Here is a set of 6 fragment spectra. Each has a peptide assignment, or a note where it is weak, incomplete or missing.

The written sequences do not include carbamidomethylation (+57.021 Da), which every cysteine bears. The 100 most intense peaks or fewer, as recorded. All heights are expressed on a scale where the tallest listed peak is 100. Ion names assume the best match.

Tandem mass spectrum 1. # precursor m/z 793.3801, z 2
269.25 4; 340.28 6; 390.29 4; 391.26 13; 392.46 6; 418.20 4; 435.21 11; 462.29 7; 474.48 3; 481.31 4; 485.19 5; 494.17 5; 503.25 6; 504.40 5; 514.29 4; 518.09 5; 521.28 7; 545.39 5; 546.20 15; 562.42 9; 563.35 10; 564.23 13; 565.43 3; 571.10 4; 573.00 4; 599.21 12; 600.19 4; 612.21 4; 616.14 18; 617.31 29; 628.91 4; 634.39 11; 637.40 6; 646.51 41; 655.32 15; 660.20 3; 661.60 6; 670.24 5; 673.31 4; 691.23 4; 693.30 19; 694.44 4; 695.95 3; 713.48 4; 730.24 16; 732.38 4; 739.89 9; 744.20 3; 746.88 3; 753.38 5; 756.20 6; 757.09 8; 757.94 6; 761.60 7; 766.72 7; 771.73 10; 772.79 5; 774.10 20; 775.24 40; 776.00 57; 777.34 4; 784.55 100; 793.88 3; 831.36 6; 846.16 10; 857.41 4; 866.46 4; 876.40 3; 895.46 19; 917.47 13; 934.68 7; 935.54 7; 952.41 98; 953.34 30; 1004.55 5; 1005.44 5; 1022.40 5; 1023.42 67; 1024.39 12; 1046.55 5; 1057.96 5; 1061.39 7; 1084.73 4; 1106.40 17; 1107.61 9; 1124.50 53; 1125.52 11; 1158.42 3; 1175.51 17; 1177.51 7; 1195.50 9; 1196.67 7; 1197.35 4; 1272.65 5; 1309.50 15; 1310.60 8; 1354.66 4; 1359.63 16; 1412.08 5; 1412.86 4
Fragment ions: 435.21: y3, 564.23: y4, 693.30: y5, 895.46: y7, 952.41: y8, 1023.42: y9, 1124.50: y10, 1195.50: y11, 1309.50: y12, 655.32: y12²⁺, 391.26: b3, 462.29: b4, 563.35: b5, 634.39: b6, 691.23: b7, 1022.40: b10, 418.20: y3-NH3, 777.34: y6-NH3, 1106.40: y10-H2O, 1177.51: y11-H2O, 646.51: y12-H2O²⁺, 546.20: b5-NH3, 616.14: b6-H2O, 617.31: b6-NH3, 673.31: b7-H2O, 775.24: b8-NH3, 876.40: b9-NH3, 784.55: prec-H2O²⁺, 565.43: y4 M+1, 694.44: y5 M+1, 953.34: y8 M+1, 1024.39: y9 M+1, 1125.52: y10 M+1, 1196.67: y11 M+1, 1310.60: y12 M+1
Leading candidate: YLNATAGTTEEM[+15.9949]LR
Chance of being right: 99%

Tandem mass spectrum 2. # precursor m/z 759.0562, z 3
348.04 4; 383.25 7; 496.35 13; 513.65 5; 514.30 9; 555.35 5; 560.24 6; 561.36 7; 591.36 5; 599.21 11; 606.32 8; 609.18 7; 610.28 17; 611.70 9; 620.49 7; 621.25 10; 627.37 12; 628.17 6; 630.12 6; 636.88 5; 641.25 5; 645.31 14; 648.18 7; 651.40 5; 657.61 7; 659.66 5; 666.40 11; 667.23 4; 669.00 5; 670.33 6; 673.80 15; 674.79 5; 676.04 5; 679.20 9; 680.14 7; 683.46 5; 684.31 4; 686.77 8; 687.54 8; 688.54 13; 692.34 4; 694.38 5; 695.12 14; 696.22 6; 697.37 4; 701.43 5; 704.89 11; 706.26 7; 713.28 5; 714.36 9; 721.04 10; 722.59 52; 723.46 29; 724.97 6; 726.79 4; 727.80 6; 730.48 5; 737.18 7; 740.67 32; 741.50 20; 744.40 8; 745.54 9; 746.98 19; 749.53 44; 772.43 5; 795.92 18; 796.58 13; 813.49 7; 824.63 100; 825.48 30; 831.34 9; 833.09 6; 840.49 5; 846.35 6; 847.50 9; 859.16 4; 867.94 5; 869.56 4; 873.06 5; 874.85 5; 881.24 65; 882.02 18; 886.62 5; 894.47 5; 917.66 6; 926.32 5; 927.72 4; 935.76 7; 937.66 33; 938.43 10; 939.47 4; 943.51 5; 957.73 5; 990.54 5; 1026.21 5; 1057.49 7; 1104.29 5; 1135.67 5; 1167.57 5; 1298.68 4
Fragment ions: 673.80: y13²⁺, 722.59: y14²⁺, 795.92: y15²⁺, 824.63: y16²⁺, 881.24: y17²⁺, 937.66: y18²⁺, 514.30: b5, 627.37: b6, 831.34: b8, 496.35: b5-H2O, 666.40: b7-H2O, 628.17: b6 M+1, 667.23: b7-H2O M+1
Leading candidate: EGDVLLGFPSSGVHSNGFSLVR picked at isotope +1
Chance of being right: 90%

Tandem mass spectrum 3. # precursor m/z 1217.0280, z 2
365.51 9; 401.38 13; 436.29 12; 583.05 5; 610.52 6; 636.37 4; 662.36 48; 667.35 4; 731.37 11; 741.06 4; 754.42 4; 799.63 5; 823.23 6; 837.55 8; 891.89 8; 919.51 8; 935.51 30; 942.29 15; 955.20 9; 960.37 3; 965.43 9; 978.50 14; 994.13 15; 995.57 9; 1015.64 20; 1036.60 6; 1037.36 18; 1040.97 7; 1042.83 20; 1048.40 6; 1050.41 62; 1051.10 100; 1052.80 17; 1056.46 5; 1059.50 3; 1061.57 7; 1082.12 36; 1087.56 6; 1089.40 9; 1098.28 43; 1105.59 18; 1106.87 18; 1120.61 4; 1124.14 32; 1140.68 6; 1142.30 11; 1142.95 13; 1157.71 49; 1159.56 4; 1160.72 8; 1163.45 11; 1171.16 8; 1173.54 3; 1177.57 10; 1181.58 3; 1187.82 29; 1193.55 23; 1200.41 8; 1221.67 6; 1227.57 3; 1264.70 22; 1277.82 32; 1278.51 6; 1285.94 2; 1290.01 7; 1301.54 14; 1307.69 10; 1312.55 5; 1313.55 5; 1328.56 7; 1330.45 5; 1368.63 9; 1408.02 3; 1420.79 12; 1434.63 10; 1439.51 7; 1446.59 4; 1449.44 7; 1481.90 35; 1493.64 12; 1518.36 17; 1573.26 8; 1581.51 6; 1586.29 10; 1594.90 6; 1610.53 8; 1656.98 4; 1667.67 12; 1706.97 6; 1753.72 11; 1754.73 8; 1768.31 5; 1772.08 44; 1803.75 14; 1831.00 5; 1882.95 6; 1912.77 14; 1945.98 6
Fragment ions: 436.29: y4, 662.36: y6, 935.51: y9, 1105.59: y11, 1277.82: y13, 1667.67: y16, 1831.00: y17, 1945.98: y18, 1050.41: y20²⁺, 1124.14: y21²⁺, 1328.56: b12, 1087.56: y11-H2O, 1159.56: y12-NH3, 1753.72: b17-H2O, 1754.73: b17-H2O M+1
Leading candidate: GEFPGDYGW[+31.9898]DTAGLSADPEAFAK
Chance of being right: 90%

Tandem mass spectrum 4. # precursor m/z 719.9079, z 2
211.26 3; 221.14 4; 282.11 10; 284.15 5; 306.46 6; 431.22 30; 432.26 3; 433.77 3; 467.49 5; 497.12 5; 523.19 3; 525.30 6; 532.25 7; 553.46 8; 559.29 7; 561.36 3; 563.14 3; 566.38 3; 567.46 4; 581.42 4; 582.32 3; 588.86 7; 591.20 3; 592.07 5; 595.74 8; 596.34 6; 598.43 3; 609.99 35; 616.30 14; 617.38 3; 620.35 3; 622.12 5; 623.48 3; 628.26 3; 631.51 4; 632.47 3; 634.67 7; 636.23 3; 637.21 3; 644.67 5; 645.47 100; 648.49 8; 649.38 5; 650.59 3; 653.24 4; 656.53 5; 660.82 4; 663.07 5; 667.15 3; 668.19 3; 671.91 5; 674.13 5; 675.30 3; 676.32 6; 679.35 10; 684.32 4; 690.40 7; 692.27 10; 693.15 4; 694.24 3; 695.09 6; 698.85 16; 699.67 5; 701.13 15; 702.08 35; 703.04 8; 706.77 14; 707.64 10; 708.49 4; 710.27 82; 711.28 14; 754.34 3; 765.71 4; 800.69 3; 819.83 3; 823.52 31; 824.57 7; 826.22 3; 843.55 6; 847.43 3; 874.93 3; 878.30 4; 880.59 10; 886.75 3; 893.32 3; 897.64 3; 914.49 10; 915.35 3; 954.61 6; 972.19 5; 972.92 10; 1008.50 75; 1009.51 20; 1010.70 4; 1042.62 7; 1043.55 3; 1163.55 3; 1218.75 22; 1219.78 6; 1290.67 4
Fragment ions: 221.14: y2, 431.22: y4, 559.29: y5, 616.30: y6, 914.49: y10, 1042.62: y12, 284.15: b3, 525.30: b6, 596.34: b7, 823.52: b10, 880.59: b11, 1008.50: b12, 1218.75: b14, 692.27: b9-H2O, 432.26: y4 M+1, 617.38: y6 M+1, 693.15: b9-H2O M+1, 824.57: b10 M+1, 915.35: y10 M+1, 1009.51: b12 M+1, 1043.55: y12 M+1, 1219.78: b14 M+1
Leading candidate: VAILGAAGGIGQPLAM
Chance of being right: 99%

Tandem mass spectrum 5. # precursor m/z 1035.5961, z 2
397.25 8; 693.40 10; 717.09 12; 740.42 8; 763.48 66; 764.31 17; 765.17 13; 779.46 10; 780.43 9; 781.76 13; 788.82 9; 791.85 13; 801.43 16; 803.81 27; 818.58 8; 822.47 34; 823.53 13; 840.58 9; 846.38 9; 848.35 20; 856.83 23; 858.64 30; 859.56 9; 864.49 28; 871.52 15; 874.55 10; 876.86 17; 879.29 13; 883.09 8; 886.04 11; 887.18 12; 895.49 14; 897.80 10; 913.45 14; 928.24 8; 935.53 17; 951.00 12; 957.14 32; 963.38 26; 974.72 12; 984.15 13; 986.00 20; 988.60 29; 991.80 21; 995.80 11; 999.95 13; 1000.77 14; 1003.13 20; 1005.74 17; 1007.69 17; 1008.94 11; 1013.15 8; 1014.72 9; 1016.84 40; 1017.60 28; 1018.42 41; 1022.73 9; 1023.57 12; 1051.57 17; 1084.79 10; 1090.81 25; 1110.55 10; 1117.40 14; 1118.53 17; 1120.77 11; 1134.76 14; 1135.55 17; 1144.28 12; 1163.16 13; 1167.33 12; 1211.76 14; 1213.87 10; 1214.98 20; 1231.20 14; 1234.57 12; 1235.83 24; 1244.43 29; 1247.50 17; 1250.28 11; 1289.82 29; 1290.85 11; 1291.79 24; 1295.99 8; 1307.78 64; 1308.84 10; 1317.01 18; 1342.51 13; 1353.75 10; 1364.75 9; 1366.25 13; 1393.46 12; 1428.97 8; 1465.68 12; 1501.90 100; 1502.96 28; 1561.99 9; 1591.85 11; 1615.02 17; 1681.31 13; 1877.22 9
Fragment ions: 763.48: y7, 864.49: y8, 1291.79: y12, 1501.90: y14, 1615.02: y15, 779.46: b8, 1307.78: b13, 874.55: b9-H2O, 1289.82: b13-H2O, 764.31: y7 M+1, 1308.84: b13 M+1, 1502.96: y14 M+1
Leading candidate: AGITILPILSQVTPPSSFTK
Chance of being right: 90%

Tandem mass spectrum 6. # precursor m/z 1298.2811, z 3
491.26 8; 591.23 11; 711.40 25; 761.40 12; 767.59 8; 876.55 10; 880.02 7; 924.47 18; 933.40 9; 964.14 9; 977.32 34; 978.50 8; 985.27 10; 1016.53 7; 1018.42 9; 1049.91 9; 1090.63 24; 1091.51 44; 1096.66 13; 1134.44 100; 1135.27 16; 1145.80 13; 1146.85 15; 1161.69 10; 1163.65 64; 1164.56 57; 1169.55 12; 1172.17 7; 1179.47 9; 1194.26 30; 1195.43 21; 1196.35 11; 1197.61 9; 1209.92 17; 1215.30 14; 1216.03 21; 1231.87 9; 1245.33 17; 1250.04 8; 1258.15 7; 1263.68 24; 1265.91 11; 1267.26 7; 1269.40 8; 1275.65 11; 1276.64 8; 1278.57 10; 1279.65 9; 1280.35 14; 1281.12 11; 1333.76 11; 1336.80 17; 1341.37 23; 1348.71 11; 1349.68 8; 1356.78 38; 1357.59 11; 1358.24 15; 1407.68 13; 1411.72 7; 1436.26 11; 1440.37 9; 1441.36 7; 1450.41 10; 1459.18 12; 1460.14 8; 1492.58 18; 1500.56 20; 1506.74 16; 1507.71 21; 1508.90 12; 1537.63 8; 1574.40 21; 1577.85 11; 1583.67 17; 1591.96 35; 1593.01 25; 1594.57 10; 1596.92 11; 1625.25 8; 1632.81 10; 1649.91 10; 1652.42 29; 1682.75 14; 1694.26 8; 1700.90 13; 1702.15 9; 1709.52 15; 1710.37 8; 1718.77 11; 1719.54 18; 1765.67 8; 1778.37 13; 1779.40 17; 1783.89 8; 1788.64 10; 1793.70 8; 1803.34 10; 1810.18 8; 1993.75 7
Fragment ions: 591.23: y5, 761.40: y7, 876.55: y8, 977.32: y9, 1163.65: y10, 1682.75: y14, 1783.89: y15, 1194.26: y22²⁺, 1507.71: y29²⁺, 1591.96: y31²⁺, 1718.77: y34²⁺, 711.40: b7, 1336.80: b14, 1407.68: b15, 1506.74: b16, 1577.85: b17, 1215.30: b25²⁺, 1265.91: b26²⁺, 1356.78: b28-H2O²⁺, 978.50: y9 M+1, 1164.56: y10 M+1
Leading candidate: MTPQPGVPAEEAGAAVAAESSTGTW[+31.9898]TTVWTDGLTSLDR
Chance of being right: 25%
Could also be: MTPQPGVPAEEAGAAVAAESSTGTWTTVW[+31.9898]TDGLTSLDR (prob. 15%)

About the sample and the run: The sample is from Ceratopteris richardii. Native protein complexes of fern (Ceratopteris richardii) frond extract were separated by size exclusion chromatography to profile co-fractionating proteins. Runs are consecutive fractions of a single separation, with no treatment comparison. Enzyme: trypsin. The peptides were measured on Orbitrap Fusion. Fragment masses are of low resolution, good to about 0.5 m/z.